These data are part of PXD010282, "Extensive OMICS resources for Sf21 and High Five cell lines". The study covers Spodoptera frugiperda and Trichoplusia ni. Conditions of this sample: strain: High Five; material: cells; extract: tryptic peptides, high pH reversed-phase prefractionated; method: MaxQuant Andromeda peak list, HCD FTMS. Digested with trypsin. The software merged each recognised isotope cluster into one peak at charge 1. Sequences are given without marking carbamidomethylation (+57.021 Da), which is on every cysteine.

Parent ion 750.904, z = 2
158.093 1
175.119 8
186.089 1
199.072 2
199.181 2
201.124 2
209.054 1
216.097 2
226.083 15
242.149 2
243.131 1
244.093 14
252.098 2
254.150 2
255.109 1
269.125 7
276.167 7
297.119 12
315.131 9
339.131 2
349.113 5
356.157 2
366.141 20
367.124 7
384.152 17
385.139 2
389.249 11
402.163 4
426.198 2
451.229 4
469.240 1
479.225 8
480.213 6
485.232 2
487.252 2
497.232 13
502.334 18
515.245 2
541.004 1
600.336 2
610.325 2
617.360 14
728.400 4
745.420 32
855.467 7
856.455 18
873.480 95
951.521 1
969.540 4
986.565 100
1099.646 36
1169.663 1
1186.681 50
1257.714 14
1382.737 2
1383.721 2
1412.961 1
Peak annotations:
* 158.093 = y1-NH3
* 175.119 = y1
* 186.089 = NA internal
* 201.124 = SL internal
* 216.097 = a2
* 226.083 = b2-H2O
* 242.149 = IQ internal
* 244.093 = b2
* 276.167 = y2
* 297.119 = b3-H2O
* 315.131 = b3
* 384.152 = b4-H2O
* 385.139 = b4-NH3
* 389.249 = y3
* 402.163 = b4
* 487.252 = a5
* 497.232 = b5-H2O
* 502.334 = y4
* 515.245 = b5
* 600.336 = y5-NH3
* 610.325 = b6-H2O
* 617.360 = y5
* 728.400 = y6-NH3
* 745.420 = y6
* 855.467 = y7-H2O
* 856.455 = y7-NH3
* 873.480 = y7
* 969.540 = y8-NH3
* 986.565 = y8
* 1099.646 = y9
* 1169.663 = y10-NH3
* 1186.681 = y10
* 1257.714 = y11
Peptide matches:
- ENASLIQQDILTR, probability 99%
Modifications: none
Chemical formula: C63H109N19O23
Calculated monoisotopic mass: 1499.7944 Da
Explained intensity: 86%